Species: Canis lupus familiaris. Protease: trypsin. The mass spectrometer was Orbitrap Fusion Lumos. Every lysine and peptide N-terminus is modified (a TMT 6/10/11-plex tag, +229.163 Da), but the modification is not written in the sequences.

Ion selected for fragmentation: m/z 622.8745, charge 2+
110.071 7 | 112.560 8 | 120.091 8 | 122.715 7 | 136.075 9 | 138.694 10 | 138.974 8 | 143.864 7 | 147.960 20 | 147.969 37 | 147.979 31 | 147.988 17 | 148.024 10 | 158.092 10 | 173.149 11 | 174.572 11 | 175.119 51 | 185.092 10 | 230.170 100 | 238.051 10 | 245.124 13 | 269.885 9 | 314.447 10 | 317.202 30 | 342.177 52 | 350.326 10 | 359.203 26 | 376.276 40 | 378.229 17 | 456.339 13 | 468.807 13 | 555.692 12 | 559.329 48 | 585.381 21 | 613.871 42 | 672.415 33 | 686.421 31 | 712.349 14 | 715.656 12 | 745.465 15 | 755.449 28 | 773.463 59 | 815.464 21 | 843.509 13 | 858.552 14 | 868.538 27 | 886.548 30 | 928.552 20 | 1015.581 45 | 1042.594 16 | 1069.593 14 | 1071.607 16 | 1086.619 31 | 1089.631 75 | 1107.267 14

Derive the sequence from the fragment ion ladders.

Precursor m/z 622.8745 at 2+ works out to 1243.734 Da neutral mass.

y series, C-terminal residue first, counted from water plus a proton (19.018):
y1 175.119: +156.101 = R
y3 359.203: +184.084 = a gap consistent with P + S
y? 686.421: +327.218 = residues not identified by this step
y? 815.464: +129.043 = E
y? 928.552: +113.088 = L/I
Subtract the last y ion from the whole peptide (MH+): 316.19 = S with the terminal +229.16

b series, reading in from the N-terminus, initial value a proton (1.007):
b1 317.202: +316.195 = S with the terminal +229.16
b3 559.329: +242.127 = a gap consistent with E + L/I
b4 672.415: +113.086 = L/I
b5 773.463: +101.048 = T
b6 886.548: +113.085 = L/I
Whole peptide (MH+, less water) minus the last b ion: 340.18 = residues not identified by this step

So far the sequence reads SLELTL[gap 184.084]R, with masses in place of the unread parts. L stands for leucine or isoleucine, which have the same mass.

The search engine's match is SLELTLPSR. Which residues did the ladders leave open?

PS accounts for the 184.084 gap (calc. 184.085).
Calculated mass 1243.734 Da; observed 1243.734 Da.

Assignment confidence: 99%
Identified fragments:
| m/z | ion |
|---|---|
| 158.092 | y_1-NH3 |
| 175.119 | y_1 |
| 185.092 | PS internal |
| 230.170 | tag ion |
| 245.124 | y_2-NH3 |
| 317.202 | b_1 |
| 342.177 | y_3-NH3 |
| 359.203 | y_3 |
| 559.329 | b_3 |
| 613.871 | precursor-H2O++ |
| 672.415 | b_4 |
| 686.421 | y_6 |
| 745.465 | a_5 |
| 755.449 | b_5-H2O |
| 773.463 | b_5 |
| 815.464 | y_7 |
| 858.552 | a_6 |
| 868.538 | b_6-H2O |
| 886.548 | b_6 |
| 928.552 | y_8 |